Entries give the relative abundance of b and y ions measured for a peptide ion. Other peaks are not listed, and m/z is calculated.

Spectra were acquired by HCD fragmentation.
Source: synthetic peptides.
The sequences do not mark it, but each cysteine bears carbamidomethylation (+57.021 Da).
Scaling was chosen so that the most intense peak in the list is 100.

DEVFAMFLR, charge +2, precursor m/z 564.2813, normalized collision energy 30
175.119 ... 9 [y1]
245.077 ... 90 [b2]
288.203 ... 5 [y2]
344.145 ... 18 [b3]
435.271 ... 9 [y3]
566.312 ... 24 [y4]
637.349 ... 52 [y5]
784.417 ... 100 [y6]
883.486 ... 30 [y7]

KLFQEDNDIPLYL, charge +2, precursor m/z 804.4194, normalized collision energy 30
132.102 ... 2 [y1]
242.186 ... 1 [b2]
295.165 ... 100 [y2]
389.255 ... 3 [b3]
408.249 ... 4 [y3]
495.730 ... 12 [b8^2+]
505.302 ... 86 [y4]
517.313 ... 3 [b4]
552.272 ... 5 [b9^2+]
600.798 ... 18 [b10^2+]
618.386 ... 2 [y5]
646.356 ... 4 [b5]
657.340 ... 1 [b11^2+]
761.383 ... 5 [b6]
875.426 ... 3 [b7]
990.453 ... 41 [b8]
1103.537 ... 96 [b9]
1200.589 ... 4 [b10]
1313.674 ... 29 [b11]

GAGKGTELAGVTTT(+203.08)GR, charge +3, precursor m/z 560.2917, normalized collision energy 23
129.066 ... 2 [b2]
232.140 ... 13 [y2]
314.182 ... 24 [b4]
357.693 ... 16 [b8^2+]
371.204 ... 4 [b5]
393.211 ... 14 [b9^2+]
421.722 ... 26 [b10^2+]
471.256 ... 26 [b11^2+]
472.251 ... 13 [b6]
521.780 ... 40 [b12^2+]
536.267 ... 30 [y3]
601.294 ... 41 [b7]
637.315 ... 57 [y4]
714.378 ... 69 [b8]
785.415 ... 62 [b9]
837.431 ... 5 [y6]
842.437 ... 100 [b10]
894.453 ... 35 [y7]
941.505 ... 32 [b11]

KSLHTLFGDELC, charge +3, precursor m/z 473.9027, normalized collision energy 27
179.048 ... 100 [y1]
292.133 ... 5 [y2]
414.242 ... 3 [b7^2+]
442.753 ... 1 [b8^2+]
466.277 ... 3 [b4]
500.267 ... 23 [b9^2+]
564.788 ... 44 [b10^2+]
567.325 ... 2 [b5]
621.330 ... 8 [b11^2+]
680.409 ... 4 [b6]
827.477 ... 3 [b7]
884.499 ... 1 [b8]
999.526 ... 4 [b9]
1128.568 ... 18 [b10]

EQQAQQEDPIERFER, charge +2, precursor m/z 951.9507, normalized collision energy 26
175.119 ... 8 [y1]
258.108 ... 1 [b2]
457.204 ... 2 [b4]
473.759 ... 7 [y7^2+]
585.263 ... 6 [b5]
607.331 ... 7 [y4]
713.321 ... 4 [b6]
759.371 ... 1 [y12^2+]
823.400 ... 2 [y13^2+]
842.364 ... 4 [b7]
887.429 ... 19 [y14^2+]
946.510 ... 100 [y7]
957.391 ... 41 [b8]
1061.537 ... 4 [y8]
1296.570 ... 2 [b11]
1728.782 ... 2 [b14]

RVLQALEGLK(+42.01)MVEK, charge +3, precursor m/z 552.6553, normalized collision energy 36
147.113 ... 14 [y1]
249.163 ... 11 [b4^2+]
256.177 ... 3 [b2]
276.155 ... 10 [y2]
284.682 ... 5 [b5^2+]
338.689 ... 2 [y5^2+]
341.224 ... 18 [b6^2+]
369.261 ... 10 [b3]
375.224 ... 15 [y3]
497.319 ... 39 [b4]
506.264 ... 18 [y4]
568.357 ... 100 [b5]
676.370 ... 31 [y5]
681.441 ... 27 [b6]
789.454 ... 6 [y6]
810.483 ... 8 [b7]
846.475 ... 28 [y7]
867.505 ... 13 [b8]
975.518 ... 23 [y8]
980.589 ... 2 [b9]
1150.694 ... 2 [b10]

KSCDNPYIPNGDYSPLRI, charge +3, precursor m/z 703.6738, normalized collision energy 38
132.102 ... 3 [y1]
216.134 ... 2 [b2]
249.674 ... 4 [y4^2+]
288.203 ... 7 [y2]
303.121 ... 11 [b5^2+]
351.647 ... 4 [b6^2+]
376.165 ... 6 [b3]
401.287 ... 2 [y3]
491.192 ... 11 [b4]
498.340 ... 31 [y4]
566.293 ... 9 [y10^2+]
585.372 ... 32 [y5]
605.235 ... 100 [b5]
702.288 ... 8 [b6]
748.435 ... 59 [y6]
863.462 ... 9 [y7]
865.351 ... 31 [b7]
920.484 ... 26 [y8]
978.435 ... 12 [b8]
1034.526 ... 31 [y9]
1131.579 ... 61 [y10]

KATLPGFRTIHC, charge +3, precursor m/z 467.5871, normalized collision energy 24
179.048 ... 78 [y1]
200.139 ... 8 [b2]
316.107 ... 14 [y2]
494.245 ... 94 [y8^2+]
543.327 ... 17 [b10^2+]
550.787 ... 17 [y9^2+]
601.311 ... 53 [y10^2+]
611.856 ... 64 [b11^2+]
636.830 ... 100 [y11^2+]
987.483 ... 14 [y8]

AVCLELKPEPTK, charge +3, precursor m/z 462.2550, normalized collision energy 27
147.113 ... 4 [y1]
171.113 ... 14 [b2]
248.160 ... 1 [y2]
286.158 ... 2 [y5^2+]
331.143 ... 4 [b3]
345.213 ... 10 [y3]
350.205 ... 1 [y6^2+]
406.747 ... 2 [y7^2+]
471.269 ... 4 [y8^2+]
527.811 ... 17 [y9^2+]
571.309 ... 16 [y5]
607.826 ... 100 [y10^2+]
657.360 ... 10 [y11^2+]
699.404 ... 6 [y6]
812.488 ... 8 [y7]
941.530 ... 12 [y8]
1054.614 ... 1 [y9]

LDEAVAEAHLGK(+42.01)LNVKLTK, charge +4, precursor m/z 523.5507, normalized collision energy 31
147.113 ... 7 [y1]
229.118 ... 25 [b2]
248.160 ... 4 [y2]
358.161 ... 6 [b3]
361.245 ... 5 [y3]
429.198 ... 2 [b4]
431.606 ... 3 [y11^3+]
455.286 ... 3 [y12^3+]
489.340 ... 4 [y4]
498.300 ... 1 [y13^3+]
521.835 ... 6 [y9^2+]
521.979 ... 20 [y14^3+]
555.002 ... 15 [y15^3+]
578.377 ... 6 [y10^2+]
578.681 ... 8 [y16^3+]
588.408 ... 2 [y5]
646.906 ... 17 [y11^2+]
660.037 ... 3 [y18^3+]
682.425 ... 23 [y12^2+]
702.451 ... 7 [y6]
746.946 ... 24 [y13^2+]
782.464 ... 100 [y14^2+]
815.535 ... 4 [y7]
831.999 ... 33 [y15^2+]
867.517 ... 29 [y16^2+]
1042.662 ... 12 [y9]
1155.746 ... 6 [y10]

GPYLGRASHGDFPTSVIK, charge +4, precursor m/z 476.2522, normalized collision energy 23
147.113 ... 5 [y1]
155.081 ... 10 [b2]
260.197 ... 4 [y2]
318.145 ... 3 [b3]
322.703 ... 13 [y6^2+]
359.265 ... 2 [y3]
371.181 ... 8 [b11^3+]
396.237 ... 3 [y7^2+]
420.204 ... 6 [b12^3+]
431.229 ... 1 [b4]
446.297 ... 13 [y4]
452.555 ... 1 [b13^3+]
470.243 ... 5 [b9^2+]
472.253 ... 38 [y13^3+]
486.237 ... 2 [b14^3+]
491.260 ... 6 [y14^3+]
528.955 ... 14 [y15^3+]
547.345 ... 11 [y5]
556.268 ... 20 [b11^2+]
583.309 ... 100 [y16^3+]
615.660 ... 5 [y17^3+]
629.802 ... 34 [b12^2+]
644.398 ... 19 [y6]
728.852 ... 2 [b14^2+]
736.386 ... 3 [y14^2+]
772.368 ... 2 [b15^2+]
791.466 ... 4 [y7]
821.902 ... 1 [b16^2+]

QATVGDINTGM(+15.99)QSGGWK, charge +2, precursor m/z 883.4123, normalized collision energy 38
147.113 ... 39 [y1]
200.103 ... 100 [b2]
301.151 ... 65 [b3]
333.192 ... 25 [y2]
390.214 ... 30 [y3]
447.235 ... 64 [y4]
484.219 ... 4 [y9^2+]
534.267 ... 94 [y5]
541.240 ... 2 [y10^2+]
572.267 ... 5 [b6]
662.326 ... 43 [y6]
809.361 ... 11 [y7]
866.383 ... 32 [y8]
967.430 ... 31 [y9]
1081.473 ... 32 [y10]
1194.557 ... 12 [y11]
1366.606 ... 24 [y13]

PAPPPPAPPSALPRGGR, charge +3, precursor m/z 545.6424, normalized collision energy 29
169.097 ... 18 [b2]
266.150 ... 7 [b3]
363.203 ... 7 [b4]
504.291 ... 11 [y10^2+]
539.809 ... 4 [y11^2+]
588.336 ... 32 [y12^2+]
636.862 ... 100 [y13^2+]
685.389 ... 61 [y14^2+]
733.915 ... 14 [y15^2+]

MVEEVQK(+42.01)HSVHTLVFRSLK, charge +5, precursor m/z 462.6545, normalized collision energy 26
147.113 ... 72 [y1]
231.116 ... 42 [b2]
260.197 ... 20 [y2]
367.557 ... 5 [y9^3+]
429.591 ... 8 [y11^3+]
431.779 ... 10 [y7^2+]
475.277 ... 37 [y12^3+]
482.303 ... 36 [y8^2+]
531.979 ... 71 [y13^3+]
550.832 ... 32 [y9^2+]
574.665 ... 58 [y14^3+]
607.688 ... 100 [y15^3+]
643.883 ... 47 [y11^2+]
650.398 ... 17 [y5]
650.702 ... 93 [y16^3+]
693.716 ... 89 [y17^3+]
712.412 ... 38 [y12^2+]
749.467 ... 42 [y6]
797.465 ... 31 [y13^2+]
861.494 ... 15 [y14^2+]
862.551 ... 19 [y7]
963.599 ... 18 [y8]